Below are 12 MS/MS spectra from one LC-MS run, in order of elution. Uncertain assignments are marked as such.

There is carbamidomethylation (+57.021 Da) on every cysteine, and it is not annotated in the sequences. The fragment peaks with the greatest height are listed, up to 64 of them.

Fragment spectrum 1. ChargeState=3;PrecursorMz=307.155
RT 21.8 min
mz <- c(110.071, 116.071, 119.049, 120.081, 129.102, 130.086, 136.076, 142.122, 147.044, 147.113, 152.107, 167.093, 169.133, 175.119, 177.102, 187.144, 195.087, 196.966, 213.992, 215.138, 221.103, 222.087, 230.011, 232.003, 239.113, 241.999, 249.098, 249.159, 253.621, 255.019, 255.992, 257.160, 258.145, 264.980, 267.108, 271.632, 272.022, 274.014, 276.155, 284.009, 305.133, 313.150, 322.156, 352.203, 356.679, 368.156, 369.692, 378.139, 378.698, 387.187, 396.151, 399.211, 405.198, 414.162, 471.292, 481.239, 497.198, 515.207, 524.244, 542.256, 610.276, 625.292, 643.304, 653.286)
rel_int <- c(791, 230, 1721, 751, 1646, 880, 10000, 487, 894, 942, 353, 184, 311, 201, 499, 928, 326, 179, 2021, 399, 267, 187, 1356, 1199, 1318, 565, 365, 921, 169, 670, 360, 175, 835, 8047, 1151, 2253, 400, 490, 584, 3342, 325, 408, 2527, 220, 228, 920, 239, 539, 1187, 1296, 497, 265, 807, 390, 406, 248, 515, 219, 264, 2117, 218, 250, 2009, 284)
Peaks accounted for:
y1 +K 147.113
y2 +E 276.155
y3 +E 405.198
y4 +H 542.256
y4++ 271.632
y5 +T 643.304
y5++ 322.156
y6++ +L 378.698
y1-H2O 129.102
y1-NH3 130.086
y2-H2O 258.145
y3-H2O 387.187
y4-H2O 524.244
y5-H2O 625.292
y5-H2O++ 313.150
y6-H2O++ 369.692
a2 249.159
int. LT-CO 187.144
int. LT 215.138
int. TH-H2O 221.103
int. TH 239.113
int. HE-H2O 249.098
int. HE 267.108
int. THE 368.156
int. HEE-H2O 378.139
int. HEE 396.151
int. LTHE 481.239
int. THEE 497.198
immonium H 110.071
immonium Y 136.076
Assignment: YLTHEEK
How sure: 99%
Competing matches: -
Taxon: Homo sapiens
Stretches of unproven order: none

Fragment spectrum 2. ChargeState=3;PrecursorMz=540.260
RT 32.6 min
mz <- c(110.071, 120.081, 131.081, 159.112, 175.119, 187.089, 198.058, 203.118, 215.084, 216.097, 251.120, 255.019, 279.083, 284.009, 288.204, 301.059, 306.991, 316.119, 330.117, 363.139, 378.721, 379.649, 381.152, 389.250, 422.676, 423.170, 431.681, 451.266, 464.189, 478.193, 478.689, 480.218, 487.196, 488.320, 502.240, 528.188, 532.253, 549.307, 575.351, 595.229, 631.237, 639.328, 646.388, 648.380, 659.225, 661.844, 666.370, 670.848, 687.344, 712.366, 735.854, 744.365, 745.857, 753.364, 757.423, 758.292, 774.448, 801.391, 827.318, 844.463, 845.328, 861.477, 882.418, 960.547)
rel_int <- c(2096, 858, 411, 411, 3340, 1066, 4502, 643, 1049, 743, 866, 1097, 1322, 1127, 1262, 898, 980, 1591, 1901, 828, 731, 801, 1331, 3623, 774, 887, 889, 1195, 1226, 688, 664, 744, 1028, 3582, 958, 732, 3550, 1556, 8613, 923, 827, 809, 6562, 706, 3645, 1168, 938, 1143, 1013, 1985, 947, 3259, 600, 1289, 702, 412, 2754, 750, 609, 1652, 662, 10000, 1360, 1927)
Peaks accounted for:
y1 +R 175.119
y2 +I 288.204
y3 +T 389.250
y4 +V 488.320
y5 +S 575.351
y6 +A 646.388
y7 +Q 774.448
y8 +S 861.477
y9 +V 960.547
y10++ +H 549.307
y12++ +EN 670.848
y13++ +M[Oxidation] 744.365
b2 +MM[Oxidation] 279.083
b5 +ENH 659.225
b5++ 330.117
b6 +V 758.292
b6++ 379.649
b7 +S 845.328
b7++ 423.170
b8++ +Q 487.196
y7-NH3 757.423
y7-H2O++ 378.721
y12-H2O++ 661.844
y13-CH4SO++ 712.366
y13-NH3++ 735.854
b2-CH4SO 215.084
b5-CH4SO 595.229
b7-H2O 827.318
b8-H2O++ 478.193
a5 631.237
int. SQ 216.097
int. ENH-H2O 363.139
int. ENH 381.152
int. ENHV 480.218
int. M[Oxidation]ENH 528.188
immonium H 110.071
Assignment: MM[Oxidation]ENHVSQASVTIR
How sure: 80%
Competing matches: M[Oxidation]MENHVSQASVTIR - 15%
Taxon: Homo sapiens

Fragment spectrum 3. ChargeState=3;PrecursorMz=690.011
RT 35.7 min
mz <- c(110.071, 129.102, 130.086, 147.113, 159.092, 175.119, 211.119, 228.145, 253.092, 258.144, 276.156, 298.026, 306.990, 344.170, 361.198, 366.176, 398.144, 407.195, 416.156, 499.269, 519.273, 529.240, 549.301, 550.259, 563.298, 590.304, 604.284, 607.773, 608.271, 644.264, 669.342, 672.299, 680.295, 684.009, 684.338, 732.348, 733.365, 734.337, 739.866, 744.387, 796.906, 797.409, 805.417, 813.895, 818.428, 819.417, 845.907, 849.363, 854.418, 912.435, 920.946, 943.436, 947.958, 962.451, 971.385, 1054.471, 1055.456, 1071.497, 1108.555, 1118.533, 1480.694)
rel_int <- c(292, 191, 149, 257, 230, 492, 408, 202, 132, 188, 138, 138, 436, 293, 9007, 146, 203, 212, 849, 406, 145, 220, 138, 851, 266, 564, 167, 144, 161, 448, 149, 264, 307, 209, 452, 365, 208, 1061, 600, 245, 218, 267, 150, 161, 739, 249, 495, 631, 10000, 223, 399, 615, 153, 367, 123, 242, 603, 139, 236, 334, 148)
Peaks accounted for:
y1 +R 175.119
y2 +W 361.198
y4 +QD 604.284
y6 +GA 732.348
y8 +PN 943.436
y9 +Q 1071.497
y13++ 739.866
y16++ +QSF 920.946
b2 +AR 228.145
b5 +QSF 590.304
b9++ 499.269
b10++ +Q 563.298
b15++ 796.906
b16++ +D 854.418
y2-NH3 344.170
y9-NH3 1054.471
y16-NH3++ 912.435
b2-NH3 211.119
b6-H2O 669.342
b10-NH3 1108.555
b16-NH3++ 845.907
prec-H2O+++ 684.009
prec-NH3+++ 684.338
immonium W 159.092
b15++ iso1 797.409
Assignment: ARQSFPGPRQPNGAQDWR
How sure: 99%
Competing matches: -
Taxon: Homo sapiens
Stretches of unproven order: A1-R2, Q3-F5, P6-R9, P11-N12, G13-A14

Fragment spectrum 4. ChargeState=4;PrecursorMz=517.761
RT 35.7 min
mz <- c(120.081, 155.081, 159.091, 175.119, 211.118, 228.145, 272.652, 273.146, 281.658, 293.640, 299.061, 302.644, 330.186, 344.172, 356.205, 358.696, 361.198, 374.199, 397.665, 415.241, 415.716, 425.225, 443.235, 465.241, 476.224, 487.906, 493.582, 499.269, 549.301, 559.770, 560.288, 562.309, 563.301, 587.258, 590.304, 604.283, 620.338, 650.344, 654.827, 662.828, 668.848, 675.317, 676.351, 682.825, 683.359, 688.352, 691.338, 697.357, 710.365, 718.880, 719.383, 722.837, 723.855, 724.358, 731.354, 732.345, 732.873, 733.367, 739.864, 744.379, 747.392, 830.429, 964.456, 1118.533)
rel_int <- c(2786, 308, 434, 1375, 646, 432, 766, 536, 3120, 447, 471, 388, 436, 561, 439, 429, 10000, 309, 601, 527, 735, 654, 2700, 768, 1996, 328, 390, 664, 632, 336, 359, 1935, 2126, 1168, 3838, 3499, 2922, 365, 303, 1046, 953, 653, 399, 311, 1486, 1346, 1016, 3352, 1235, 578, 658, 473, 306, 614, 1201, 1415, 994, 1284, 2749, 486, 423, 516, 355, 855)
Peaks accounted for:
y1 +R 175.119
y2 +W 361.198
y3 +D 476.224
y4 +Q 604.283
y4++ 302.644
y5 +A 675.317
y6 +G 732.345
y11++ 662.828
y12++ +G 691.338
y13++ +P 739.864
y13+++ 493.582
b2 +AR 228.145
b3 +Q 356.205
b4 +S 443.235
b5 +F 590.304
b7 +PG 744.379
b9++ +PR 499.269
b10++ +Q 563.301
b12++ +PN 668.848
b13++ +G 697.357
b13+++ 465.241
b14++ +A 732.873
y2-NH3 344.172
y4-NH3 587.258
y4-H2O++ 293.640
y12-NH3++ 682.825
y13-NH3++ 731.354
b2-NH3 211.118
b4-H2O 425.225
b13-H2O++ 688.352
b14-NH3++ 724.358
a4 415.241
a5 562.309
int. PG 155.081
immonium F 120.081
immonium W 159.091
Assignment: ARQSFPGPRQPNGAQDWR
How sure: 99%
Competing matches: -
Taxon: Homo sapiens
Stretches of unproven order: A1-R2, P8-R9, P11-N12

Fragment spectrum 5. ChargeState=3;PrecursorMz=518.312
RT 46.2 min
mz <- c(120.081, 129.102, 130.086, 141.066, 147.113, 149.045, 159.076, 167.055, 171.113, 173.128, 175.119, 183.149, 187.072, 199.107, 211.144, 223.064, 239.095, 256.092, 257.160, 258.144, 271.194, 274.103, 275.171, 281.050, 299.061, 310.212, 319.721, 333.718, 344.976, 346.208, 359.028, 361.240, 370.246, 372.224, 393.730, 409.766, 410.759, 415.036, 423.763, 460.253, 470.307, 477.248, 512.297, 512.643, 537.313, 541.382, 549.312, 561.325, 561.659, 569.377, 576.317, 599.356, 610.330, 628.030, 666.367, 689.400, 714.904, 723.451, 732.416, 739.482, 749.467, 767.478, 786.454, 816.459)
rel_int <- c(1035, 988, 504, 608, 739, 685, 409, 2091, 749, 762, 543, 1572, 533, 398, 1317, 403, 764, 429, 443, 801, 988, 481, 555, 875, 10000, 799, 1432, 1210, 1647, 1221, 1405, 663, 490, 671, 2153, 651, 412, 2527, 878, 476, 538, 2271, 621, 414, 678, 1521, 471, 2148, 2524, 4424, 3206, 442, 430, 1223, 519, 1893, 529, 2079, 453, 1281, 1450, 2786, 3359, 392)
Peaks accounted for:
y1 +K 147.113
y2 +Q 275.171
y3 +A 346.208
y4 +M 477.248
y5 +V 576.317
y6 +L 689.400
y7 +P 786.454
y7++ 393.730
b4 470.307
b5 +V 569.377
b6++ +P 333.718
b7 +T 767.478
y1-H2O 129.102
y1-NH3 130.086
y2-H2O 257.160
y2-NH3 258.144
b7-H2O 749.467
b8-H2O++ 423.763
a5 541.382
a7 739.482
int. PLV 310.212
Assignment: LLRSVPTPLVMAQK
How sure: 99%
Competing matches: -
Taxon: Homo sapiens
Stretches of unproven order: L1-S4

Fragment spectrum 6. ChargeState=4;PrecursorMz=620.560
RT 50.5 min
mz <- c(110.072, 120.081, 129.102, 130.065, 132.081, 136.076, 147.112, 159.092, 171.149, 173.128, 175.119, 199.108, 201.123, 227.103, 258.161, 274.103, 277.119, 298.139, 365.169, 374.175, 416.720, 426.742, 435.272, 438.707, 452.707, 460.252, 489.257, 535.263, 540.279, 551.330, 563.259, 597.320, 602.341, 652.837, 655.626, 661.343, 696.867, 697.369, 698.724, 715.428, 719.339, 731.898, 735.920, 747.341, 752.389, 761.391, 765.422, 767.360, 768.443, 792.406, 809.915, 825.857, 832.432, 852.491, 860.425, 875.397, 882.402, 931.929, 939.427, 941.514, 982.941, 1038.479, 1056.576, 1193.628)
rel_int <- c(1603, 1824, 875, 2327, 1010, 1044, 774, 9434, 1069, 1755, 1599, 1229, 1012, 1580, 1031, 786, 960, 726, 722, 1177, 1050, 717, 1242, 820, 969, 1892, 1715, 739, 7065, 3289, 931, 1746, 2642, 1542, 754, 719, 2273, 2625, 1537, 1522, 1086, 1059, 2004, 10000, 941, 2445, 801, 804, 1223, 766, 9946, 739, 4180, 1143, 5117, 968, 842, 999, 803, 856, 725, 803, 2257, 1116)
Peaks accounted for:
y1 +R 175.119
y3 +WQ 489.257
y4 +L 602.341
y5 +L 715.428
y6 +H 852.491
y6++ 426.742
y8 +GF 1056.576
y9 +H 1193.628
y9++ 597.320
y10++ +Q 661.343
y11++ +A 696.867
y12++ +E 761.391
y13++ +P 809.915
y13+++ 540.279
b7 747.341
b7++ 374.175
b8 +L 860.425
y10-NH3++ 652.837
y12-H2O++ 752.389
b7-H2O++ 365.169
a8 832.432
int. PE-CO 199.108
int. PE 227.103
int. ESG 274.103
int. PEA 298.139
int. PEAQH 563.259
immonium H 110.072
immonium F 120.081
immonium Y 136.076
immonium W 159.092
y11++ iso1 697.369
Assignment: YRGPESGLPEAQHGFHLLWQR via the M+1 peak
How sure: 90%
Competing matches: -
Taxon: Homo sapiens
Stretches of unproven order: Y1-G7, G14-F15, W19-Q20

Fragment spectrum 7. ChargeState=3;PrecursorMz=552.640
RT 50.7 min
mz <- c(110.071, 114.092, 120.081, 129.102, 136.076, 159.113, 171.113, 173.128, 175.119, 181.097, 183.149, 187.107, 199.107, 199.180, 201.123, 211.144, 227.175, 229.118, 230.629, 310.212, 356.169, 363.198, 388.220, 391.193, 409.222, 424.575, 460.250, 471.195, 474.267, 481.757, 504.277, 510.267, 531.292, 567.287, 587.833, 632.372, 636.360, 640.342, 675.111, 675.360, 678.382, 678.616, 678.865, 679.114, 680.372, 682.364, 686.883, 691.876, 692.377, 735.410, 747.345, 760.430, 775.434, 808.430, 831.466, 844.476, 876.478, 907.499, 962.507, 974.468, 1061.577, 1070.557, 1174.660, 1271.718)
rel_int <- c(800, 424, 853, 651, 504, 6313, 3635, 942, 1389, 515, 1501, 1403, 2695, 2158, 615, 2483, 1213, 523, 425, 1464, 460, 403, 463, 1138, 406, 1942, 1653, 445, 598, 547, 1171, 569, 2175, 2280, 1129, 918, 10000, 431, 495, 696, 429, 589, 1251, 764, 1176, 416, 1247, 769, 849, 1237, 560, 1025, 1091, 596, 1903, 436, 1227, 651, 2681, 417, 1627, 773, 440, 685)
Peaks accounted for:
y1 +R 175.119
y3 +SE 391.193
y4 +I 504.277
y5 +K 632.372
y6 +Q 760.430
y7 +A 831.466
y8 +M 962.507
y8++ 481.757
y9 +V 1061.577
y9++ 531.292
y10 +L 1174.660
y10++ 587.833
y11 +P 1271.718
y11++ 636.360
y12++ +T 686.883
y13++ +P 735.410
b2 +SV 187.107
a2 159.113
int. PT-CO 171.113
int. IS-CO 173.128
int. PT-H2O 181.097
int. PL-CO 183.149
int. PT 199.107
int. IS 201.123
int. PL 211.144
int. PLV 310.212
Assignment: SVPTPLVMAQKISER
How sure: 90%
Competing matches: -
Taxon: Homo sapiens
Stretches of unproven order: S1-V2, S13-E14

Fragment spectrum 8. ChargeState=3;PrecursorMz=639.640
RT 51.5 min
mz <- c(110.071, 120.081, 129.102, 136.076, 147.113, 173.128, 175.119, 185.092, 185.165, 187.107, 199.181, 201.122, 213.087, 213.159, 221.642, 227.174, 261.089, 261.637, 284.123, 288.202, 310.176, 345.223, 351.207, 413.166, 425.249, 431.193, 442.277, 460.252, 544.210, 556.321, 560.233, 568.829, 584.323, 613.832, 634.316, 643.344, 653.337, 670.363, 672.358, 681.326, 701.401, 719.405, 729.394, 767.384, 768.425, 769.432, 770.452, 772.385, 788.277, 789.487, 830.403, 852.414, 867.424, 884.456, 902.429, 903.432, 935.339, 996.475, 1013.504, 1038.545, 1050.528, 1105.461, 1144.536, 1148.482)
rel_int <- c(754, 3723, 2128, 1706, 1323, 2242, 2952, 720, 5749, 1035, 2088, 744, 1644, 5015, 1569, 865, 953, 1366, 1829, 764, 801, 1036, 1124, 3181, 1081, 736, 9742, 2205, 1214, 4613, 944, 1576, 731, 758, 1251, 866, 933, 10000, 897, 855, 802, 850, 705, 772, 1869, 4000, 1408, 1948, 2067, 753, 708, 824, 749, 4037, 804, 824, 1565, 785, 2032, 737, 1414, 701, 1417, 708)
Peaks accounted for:
y1 +R 175.119
y2 +L 288.202
y3 +G 345.223
y4 +P 442.277
y4++ 221.642
y5 +N 556.321
y6 +N 670.363
y7 +V 769.432
y8 +D 884.456
y9 +E 1013.504
y10 +M 1144.536
b2 +VI 213.159
b6 643.344
b7 +E 772.385
b8 +M 903.432
y4-NH3 425.249
y6-NH3 653.337
y8-NH3 867.424
y9-NH3 996.475
a2 185.165
int. PD-CO 185.092
int. PD 213.087
int. EM 261.089
int. PDA 284.123
int. PDAE 413.166
int. FPDA 431.193
int. PDAEM 544.210
immonium F 120.081
Assignment: VIFPDAEMEDVNNPGLR via the M+1 peak
How sure: 90%
Competing matches: -
Taxon: Homo sapiens
Stretches of unproven order: V1-I2, F3-A6

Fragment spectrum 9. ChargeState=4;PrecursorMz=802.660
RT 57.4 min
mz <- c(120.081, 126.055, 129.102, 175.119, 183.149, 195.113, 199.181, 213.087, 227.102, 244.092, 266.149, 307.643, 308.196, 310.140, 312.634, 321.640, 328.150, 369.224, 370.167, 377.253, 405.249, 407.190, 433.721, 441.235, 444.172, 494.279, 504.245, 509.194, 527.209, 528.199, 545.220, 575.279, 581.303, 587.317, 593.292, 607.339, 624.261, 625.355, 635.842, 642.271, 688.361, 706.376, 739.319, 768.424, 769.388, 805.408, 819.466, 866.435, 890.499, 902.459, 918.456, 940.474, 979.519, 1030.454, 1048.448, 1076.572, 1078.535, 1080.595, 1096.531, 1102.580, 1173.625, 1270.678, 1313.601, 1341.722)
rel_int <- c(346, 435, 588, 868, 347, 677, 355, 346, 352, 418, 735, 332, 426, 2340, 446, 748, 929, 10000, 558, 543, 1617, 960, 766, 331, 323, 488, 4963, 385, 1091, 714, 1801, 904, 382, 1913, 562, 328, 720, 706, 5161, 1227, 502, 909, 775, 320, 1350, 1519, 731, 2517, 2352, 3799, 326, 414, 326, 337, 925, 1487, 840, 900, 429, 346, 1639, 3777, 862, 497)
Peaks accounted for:
y1 +R 175.119
y3 +PP 369.224
y5 +PD 581.303
y7 +ST 769.388
y8 +P 866.435
y8++ 433.721
y9 +L 979.519
y10 +P 1076.572
y11 +P 1173.625
y11++ 587.317
y12 +P 1270.678
y12++ 635.842
y13 +A 1341.722
y21++ 1080.595
b2 +QD 244.092
b4 +AE 444.172
b5 +T 545.220
b6 +P 642.271
b7 +P 739.319
b10 +PPD 1048.448
b13 +PPA 1313.601
b5-H2O 527.209
b6-H2O 624.261
b10-H2O 1030.454
int. PP 195.113
int. PD 213.087
int. PE 227.102
int. PPA 266.149
int. PPL 308.196
int. PPD 310.140
int. ETP 328.150
int. PPPL 405.249
int. PPPD 407.190
int. PETL 441.235
int. PPPPD 504.245
int. PPDPPA 575.279
int. PPAPET 593.292
int. PETLLA 625.355
Assignment: QDAETPPPPDPPAPETLLAPPPLPSTPDPPR
How sure: 99%
Competing matches: -
Taxon: Homo sapiens
Stretches of unproven order: Q1-D2, A3-E4, P8-D10, P11-A13, P14-L18, S25-T26, P27-D28

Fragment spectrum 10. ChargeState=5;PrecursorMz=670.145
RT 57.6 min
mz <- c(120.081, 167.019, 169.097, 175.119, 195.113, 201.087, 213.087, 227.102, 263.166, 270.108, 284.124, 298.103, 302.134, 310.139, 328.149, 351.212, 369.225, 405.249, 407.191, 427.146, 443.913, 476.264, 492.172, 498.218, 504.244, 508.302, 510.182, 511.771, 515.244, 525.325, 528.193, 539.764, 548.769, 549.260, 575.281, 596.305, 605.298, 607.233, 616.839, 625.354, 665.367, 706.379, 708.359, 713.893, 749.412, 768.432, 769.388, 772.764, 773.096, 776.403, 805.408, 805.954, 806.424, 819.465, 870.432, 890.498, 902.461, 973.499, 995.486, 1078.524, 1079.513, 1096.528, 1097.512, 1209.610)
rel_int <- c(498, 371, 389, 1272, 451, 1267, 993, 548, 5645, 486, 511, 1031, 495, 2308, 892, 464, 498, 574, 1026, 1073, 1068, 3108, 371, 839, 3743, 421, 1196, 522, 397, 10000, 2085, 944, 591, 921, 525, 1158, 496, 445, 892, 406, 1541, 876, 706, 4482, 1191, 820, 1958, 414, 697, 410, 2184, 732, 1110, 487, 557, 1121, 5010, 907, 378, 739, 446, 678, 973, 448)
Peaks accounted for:
y1 +R 175.119
y4 +PPR 525.325
y4++ 263.166
y9++ 511.771
y11++ +PL 616.839
y12++ +P 665.367
y12+++ 443.913
y13++ +P 713.893
y13+++ 476.264
y14++ +A 749.412
y15++ +L 805.954
y22+++ 772.764
b3 +[Gln->pyro-Glu]-QDA 298.103
b4 +E 427.146
b5 +T 528.193
y4-NH3 508.302
b5-H2O 510.182
b6-H2O 607.233
a3 270.108
int. PA 169.097
int. PP 195.113
int. AE 201.087
int. PD 213.087
int. PE 227.102
int. AET-H2O 284.124
int. AET 302.134
int. PPD 310.139
int. ETP 328.149
int. PPR 351.212
int. PPPL 405.249
int. PPPD 407.191
int. PSTPD 498.218
int. PPPPD 504.244
int. PPDPPA 575.281
int. PETLLA 625.354
y22+++ iso1 773.096
Assignment: [Gln->pyro-Glu]-QDAETPPPPDPPAPETLLAPPPLPSTPDPPRR
How sure: 90%
Competing matches: -
Taxon: Homo sapiens
Stretches of unproven order: Q1-A3, P6-D10, P11-L17, P22-L23, P24-D28, P29-R31

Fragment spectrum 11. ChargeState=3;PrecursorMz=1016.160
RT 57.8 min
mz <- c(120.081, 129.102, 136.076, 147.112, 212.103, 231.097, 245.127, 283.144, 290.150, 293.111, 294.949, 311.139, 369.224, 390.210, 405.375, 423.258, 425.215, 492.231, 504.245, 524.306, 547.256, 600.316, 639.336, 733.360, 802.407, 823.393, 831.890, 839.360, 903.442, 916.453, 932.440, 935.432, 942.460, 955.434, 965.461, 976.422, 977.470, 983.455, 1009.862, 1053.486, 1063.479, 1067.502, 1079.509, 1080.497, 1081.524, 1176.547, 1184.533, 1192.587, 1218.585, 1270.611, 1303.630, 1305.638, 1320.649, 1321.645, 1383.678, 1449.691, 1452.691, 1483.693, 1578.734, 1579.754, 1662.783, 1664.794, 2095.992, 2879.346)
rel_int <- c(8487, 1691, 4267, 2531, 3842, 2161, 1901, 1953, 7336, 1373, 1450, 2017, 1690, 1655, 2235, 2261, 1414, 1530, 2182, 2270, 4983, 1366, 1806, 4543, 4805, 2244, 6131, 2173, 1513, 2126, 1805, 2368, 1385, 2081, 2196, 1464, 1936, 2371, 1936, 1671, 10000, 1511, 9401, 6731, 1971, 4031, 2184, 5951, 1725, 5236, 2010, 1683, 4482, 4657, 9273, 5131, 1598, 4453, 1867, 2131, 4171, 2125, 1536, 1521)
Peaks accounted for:
y5 547.256
y7 +SV 733.360
y10 +SQD 1063.479
y11 +I 1176.547
y15 1662.783
y15++ 831.890
y20++ 1081.524
b8 983.455
b8++ 492.231
b11 +SSI 1270.611
b12 +I 1383.678
y15-NH3++ 823.393
int. PNFQI 600.316
immonium F 120.081
immonium Y 136.076
Assignment: KYQDEYGVSSIIPNFQISQDSVGNSNR via the M+1 peak
How sure: 90%
Competing matches: -
Taxon: Homo sapiens
Stretches of unproven order: K1-G7, S9-I11, P13-Q16, S18-D20, S21-V22, G23-R27

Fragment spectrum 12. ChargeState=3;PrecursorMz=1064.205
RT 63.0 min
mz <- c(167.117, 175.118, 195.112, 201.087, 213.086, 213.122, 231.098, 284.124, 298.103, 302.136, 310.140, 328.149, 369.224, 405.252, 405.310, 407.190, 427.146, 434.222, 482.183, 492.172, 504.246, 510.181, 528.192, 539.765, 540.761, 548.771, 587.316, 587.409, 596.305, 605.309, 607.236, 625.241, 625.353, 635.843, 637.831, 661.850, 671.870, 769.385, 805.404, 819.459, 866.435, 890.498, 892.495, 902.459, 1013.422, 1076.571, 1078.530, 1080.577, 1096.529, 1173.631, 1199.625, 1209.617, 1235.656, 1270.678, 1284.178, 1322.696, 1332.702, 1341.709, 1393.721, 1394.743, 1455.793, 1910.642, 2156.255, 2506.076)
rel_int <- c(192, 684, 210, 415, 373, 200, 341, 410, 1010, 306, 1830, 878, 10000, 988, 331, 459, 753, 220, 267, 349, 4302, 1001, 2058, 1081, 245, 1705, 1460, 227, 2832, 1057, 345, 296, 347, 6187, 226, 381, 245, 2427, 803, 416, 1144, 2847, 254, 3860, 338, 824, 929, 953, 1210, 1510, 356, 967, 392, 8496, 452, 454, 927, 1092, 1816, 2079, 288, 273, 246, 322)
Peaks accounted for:
y1 +R 175.118
y3 +PP 369.224
y7 769.385
y8 +P 866.435
y10 +PL 1076.571
y11 +P 1173.631
y11++ 587.316
y12 +P 1270.678
y12++ 635.843
y13 +A 1341.709
y21++ 1080.577
b3 +[Gln->pyro-Glu]-QDA 298.103
b4 +E 427.146
b5 +T 528.192
b6 +P 625.241
b5-H2O 510.181
b6-H2O 607.236
b10-H2O 1013.422
int. PP-CO 167.117
int. PP 195.112
int. AE 201.087
int. PD 213.086
int. ET 231.098
int. AET-H2O 284.124
int. AET 302.136
int. PPD 310.140
int. ETP 328.149
int. PPPL 405.252
int. PPPD 407.190
int. PPPPD 504.246
int. PETLLA 625.353
Assignment: [Gln->pyro-Glu]-QDAETPPPPDPPAPETLLAPPPLPSTPDPPR
How sure: 90%
Competing matches: -
Taxon: Homo sapiens
Stretches of unproven order: Q1-A3, P7-D10, P11-L18, P22-L23, S25-D28

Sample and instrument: The sample derives from Homo sapiens. For digestion, trypsin was used. Method used for fragmentation: HCD.